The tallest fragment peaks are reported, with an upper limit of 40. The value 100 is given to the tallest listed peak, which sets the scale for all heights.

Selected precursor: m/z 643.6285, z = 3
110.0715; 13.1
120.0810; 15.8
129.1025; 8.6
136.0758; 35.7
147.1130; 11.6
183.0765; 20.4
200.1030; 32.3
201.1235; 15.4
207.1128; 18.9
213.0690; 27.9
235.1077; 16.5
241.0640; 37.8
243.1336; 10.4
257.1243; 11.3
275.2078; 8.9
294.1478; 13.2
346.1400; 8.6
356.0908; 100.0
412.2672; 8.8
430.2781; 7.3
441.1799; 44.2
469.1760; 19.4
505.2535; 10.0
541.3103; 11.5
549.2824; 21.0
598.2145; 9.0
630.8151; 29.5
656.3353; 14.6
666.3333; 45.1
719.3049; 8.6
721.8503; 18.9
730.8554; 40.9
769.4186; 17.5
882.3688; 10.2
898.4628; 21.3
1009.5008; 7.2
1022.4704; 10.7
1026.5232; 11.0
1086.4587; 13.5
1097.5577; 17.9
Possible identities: {"C[Pyro-carbamidomethyl]PDLEAYAQEIDEHKK": "75%"}
Precursor neutral mass: 1927.864 Da
Fragment annotation:
ion	m/z
immonium H	110.0715
y1-H2O	129.1025
immonium Y	136.0758
y1	147.1130
internal AQ	200.1030
internal AY-CO	207.1128
a2	213.0690
internal AY	235.1077
b2	241.0640
internal LE	243.1336
y2	275.2078
b3	356.0908
y3	412.2672
a4	441.1799
b4	469.1760
y8-NH3^2	505.2535
y4	541.3103
y9^2	549.2824
b5	598.2145
y10^2	630.8151
y5	656.3353
y11^2	666.3333
y12-H2O^2	721.8503
y12^2	730.8554
y6	769.4186
y7	898.4628
y8-NH3	1009.5008
y8	1026.5232
y9	1097.5577

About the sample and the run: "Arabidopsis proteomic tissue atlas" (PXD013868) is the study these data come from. Taxonomy: Arabidopsis thaliana. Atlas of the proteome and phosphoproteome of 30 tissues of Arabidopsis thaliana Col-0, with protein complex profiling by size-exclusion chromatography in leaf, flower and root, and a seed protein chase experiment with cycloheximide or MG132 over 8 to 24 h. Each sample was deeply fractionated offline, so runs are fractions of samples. Sample details: strain: Columbia-0; genotype: wild type. Cleaved with trypsin. Instrument: Q Exactive HF, HCD.